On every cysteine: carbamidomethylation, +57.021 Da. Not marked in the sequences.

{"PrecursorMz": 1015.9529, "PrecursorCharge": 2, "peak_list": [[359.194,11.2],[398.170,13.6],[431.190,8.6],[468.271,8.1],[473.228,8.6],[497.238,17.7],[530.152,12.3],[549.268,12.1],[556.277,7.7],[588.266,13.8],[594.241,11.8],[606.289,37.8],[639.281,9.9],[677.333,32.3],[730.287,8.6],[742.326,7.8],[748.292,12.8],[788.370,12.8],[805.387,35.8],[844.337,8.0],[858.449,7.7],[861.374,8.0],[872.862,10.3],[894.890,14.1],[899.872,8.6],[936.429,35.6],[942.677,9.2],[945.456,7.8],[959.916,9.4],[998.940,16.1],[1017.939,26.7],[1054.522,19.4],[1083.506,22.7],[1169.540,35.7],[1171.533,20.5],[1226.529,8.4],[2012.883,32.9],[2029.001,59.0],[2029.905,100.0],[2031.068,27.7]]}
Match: ISSANDCISFMQAGCELK 99%
PTMs: only the fixed ones | Elemental formula: C83H135N23O30S3 | Theoretical neutral mass: 2029.8907 Da | Error: +0.3 ppm | Bond coverage: 11 of 17 | Taxon: Homo sapiens | Residues the ladder does not order: I1-A4, C15-K18
Identified fragments: 606.289 [y5], 805.387 [y7], 936.429 [y8], 677.333 [y6], 1083.506 [y9], 588.266 [b6], 788.370 [y7-NH3], 748.292 [b7], 549.268 [y4], 359.194 [b4], 473.228 [b5], 730.287 [b7-H2O], 1226.529 [b11], 844.337 [b8-NH3], 861.374 [b8]

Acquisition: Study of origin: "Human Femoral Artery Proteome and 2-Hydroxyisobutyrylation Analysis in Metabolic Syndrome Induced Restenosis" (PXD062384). The sample was prepared from Homo sapiens. Digested with trypsin. Source instrument: timsTOF Pro. The software merged each recognised isotope cluster into one peak at charge 1.